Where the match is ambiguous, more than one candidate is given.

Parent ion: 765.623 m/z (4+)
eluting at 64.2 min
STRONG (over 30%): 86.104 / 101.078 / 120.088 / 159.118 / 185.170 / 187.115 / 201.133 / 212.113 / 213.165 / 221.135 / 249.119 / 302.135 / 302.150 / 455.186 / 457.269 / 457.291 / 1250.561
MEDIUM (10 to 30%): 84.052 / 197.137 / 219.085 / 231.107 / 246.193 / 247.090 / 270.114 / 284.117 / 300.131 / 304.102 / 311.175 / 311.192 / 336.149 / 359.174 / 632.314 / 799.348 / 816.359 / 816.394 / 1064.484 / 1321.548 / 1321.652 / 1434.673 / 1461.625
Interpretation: SVDMGFFSGIQLAGETFQSTLRDDPNVK (about even)
Precursor neutral mass: 3058.463 Da
Interpreted peaks: 457.27: y4, 302.14: b3, 816.39: y14-H2O(2+)

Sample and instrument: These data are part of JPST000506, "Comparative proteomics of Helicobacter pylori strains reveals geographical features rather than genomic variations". Recorded for this sample: organism: Helicobacter pylori. The proteins underwent trypsin digestion.